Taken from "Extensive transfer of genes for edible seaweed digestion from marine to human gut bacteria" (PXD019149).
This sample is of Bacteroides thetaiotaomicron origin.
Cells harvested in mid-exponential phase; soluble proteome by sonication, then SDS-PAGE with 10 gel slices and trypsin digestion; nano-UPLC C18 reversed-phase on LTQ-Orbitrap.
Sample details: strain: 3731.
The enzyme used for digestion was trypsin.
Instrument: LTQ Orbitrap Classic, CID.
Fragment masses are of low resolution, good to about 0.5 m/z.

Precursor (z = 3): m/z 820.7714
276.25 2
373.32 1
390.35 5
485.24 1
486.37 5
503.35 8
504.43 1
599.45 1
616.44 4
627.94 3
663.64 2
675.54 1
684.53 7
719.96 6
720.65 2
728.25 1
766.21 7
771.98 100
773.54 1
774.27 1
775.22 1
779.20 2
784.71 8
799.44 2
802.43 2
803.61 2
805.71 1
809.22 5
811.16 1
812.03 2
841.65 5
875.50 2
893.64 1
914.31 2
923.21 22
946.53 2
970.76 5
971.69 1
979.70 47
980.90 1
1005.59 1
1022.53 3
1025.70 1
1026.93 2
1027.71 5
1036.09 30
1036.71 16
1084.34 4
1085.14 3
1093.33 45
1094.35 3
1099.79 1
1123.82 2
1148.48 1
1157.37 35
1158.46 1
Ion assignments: 771.98: b21^3, 979.70: b18^2, 1093.33: b20^2, 1157.37: b21^2, 1036.09: b19^2, 923.21: b17^2, 784.71: b15^2, 503.35: y4, 684.53: b13^2, 719.96: b14^2, 970.76: b18-H2O^2, 841.65: b16^2, 486.37: y4-NH3, 616.44: y5, 627.94: b12^2, 1022.53: y8, 276.25: y2, 504.43: y4 isotope
Top hit: LLNADKQEITGALAENYILNKE [0.99]
Modified residues: none; Monoisotopic mass: 2459.2908 Da; Precursor mass error: +0.7 ppm; Explained intensity: 78%; Bonds covered: 10 of 21; Measured neutral mass: 2459.292 Da; Order taken from the database: L1-A12